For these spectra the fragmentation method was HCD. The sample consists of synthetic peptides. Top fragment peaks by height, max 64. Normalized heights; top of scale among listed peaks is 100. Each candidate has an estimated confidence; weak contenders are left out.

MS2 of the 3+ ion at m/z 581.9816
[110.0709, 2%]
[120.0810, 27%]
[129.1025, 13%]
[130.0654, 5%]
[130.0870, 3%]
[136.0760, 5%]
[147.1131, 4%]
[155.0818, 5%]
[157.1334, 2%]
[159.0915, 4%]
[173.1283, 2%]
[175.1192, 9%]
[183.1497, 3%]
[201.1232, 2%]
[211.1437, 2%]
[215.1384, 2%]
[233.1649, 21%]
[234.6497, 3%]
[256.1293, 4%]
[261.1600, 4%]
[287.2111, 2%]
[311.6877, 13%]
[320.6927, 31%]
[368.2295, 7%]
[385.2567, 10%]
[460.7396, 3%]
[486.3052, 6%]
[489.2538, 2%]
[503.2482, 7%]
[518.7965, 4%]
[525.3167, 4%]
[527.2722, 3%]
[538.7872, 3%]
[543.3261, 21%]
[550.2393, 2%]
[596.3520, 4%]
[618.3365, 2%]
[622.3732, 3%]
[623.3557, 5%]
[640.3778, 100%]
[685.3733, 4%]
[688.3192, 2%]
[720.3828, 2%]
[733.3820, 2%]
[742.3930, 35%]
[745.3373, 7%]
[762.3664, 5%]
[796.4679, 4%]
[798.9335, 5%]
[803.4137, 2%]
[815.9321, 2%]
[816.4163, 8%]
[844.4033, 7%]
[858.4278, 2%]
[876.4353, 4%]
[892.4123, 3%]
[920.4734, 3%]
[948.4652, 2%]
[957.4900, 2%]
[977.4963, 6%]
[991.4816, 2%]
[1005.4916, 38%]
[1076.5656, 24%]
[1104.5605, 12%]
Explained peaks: {"175.1192": "y1", "385.2567": "y3", "486.3052": "y4", "543.3261": "y5", "640.3778": "y6", "320.6927": "y6++", "796.4679": "y8", "685.3733": "y13++", "742.3930": "y14++", "798.9335": "y15++", "261.1600": "b2", "618.3365": "b5", "948.4652": "b8", "1005.4916": "b9", "503.2482": "b9++", "1104.5605": "b10", "368.2295": "y3-NH3", "234.6497": "y4-H2O++", "525.3167": "y5-H2O", "622.3732": "y6-H2O", "623.3557": "y6-NH3", "311.6877": "y6-H2O++", "733.3820": "y14-H2O++", "233.1649": "a2", "920.4734": "a8", "977.4963": "a9", "1076.5656": "a10", "155.0818": "PG internal", "183.1497": "PL-CO internal", "211.1437": "PL internal", "256.1293": "PGT internal", "120.0810": "imm. F", "159.0915": "imm. W"}
Suggested sequence: FINSRSGWGVPGTPLR, 99%
Modifications: none | Molecular formula: C79H122N24O21 | Calculated monoisotopic mass: 1742.9216 Da | Mass error: +0.8 ppm | Explained intensity: 80% | Stretches of unproven order: S4-R5, S6-W8, P14-L15